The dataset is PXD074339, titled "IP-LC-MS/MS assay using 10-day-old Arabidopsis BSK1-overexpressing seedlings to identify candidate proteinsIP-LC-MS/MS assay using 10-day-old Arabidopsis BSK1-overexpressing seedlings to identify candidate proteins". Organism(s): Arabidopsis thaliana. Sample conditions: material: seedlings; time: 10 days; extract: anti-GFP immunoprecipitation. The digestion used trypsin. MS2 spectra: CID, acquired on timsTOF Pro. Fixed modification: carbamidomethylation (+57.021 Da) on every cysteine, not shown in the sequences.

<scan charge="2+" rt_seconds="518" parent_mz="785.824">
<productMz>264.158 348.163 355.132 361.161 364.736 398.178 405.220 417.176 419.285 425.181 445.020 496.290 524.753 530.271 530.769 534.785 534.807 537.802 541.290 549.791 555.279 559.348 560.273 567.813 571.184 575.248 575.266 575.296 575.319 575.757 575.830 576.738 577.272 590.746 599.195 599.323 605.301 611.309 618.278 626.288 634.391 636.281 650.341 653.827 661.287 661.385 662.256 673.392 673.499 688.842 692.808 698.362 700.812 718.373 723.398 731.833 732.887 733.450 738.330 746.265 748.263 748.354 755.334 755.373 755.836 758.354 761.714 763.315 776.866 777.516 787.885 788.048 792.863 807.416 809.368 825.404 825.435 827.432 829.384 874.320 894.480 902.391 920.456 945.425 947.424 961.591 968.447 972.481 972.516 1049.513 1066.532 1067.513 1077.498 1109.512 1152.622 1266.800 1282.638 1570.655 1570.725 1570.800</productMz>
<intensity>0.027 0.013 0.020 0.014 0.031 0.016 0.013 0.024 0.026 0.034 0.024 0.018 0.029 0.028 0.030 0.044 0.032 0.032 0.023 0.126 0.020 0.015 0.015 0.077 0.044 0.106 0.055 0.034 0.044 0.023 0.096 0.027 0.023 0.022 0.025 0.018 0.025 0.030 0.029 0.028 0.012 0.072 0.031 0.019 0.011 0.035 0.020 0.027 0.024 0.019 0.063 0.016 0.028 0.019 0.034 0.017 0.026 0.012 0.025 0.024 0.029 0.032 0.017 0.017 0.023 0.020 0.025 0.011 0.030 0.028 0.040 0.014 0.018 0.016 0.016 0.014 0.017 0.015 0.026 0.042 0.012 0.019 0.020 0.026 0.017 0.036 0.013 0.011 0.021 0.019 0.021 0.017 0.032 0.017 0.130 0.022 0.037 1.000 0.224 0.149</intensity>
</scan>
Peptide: GEDCHFQHNAEAR
Confidence: 0.90
Alternative assignments: n/a
Formula: C63H91N23O23S
Calculated monoisotopic mass: 1569.6379 Da
Matched intensity: 30%
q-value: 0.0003
Observed mass: 1569.633 Da
Order not shown by the fragments: G1-E2, D3-C4, N9-R13
Matched peaks: [(555.28, "y9²⁺"), (560.27, "y5"), (599.20, "b5"), (626.29, "y10-H2O²⁺"), (692.81, "y11²⁺"), (746.27, "b6"), (825.40, "y7"), (874.32, "b7"), (972.48, "y8"), (1109.51, "y9"), (1570.66, "parent")]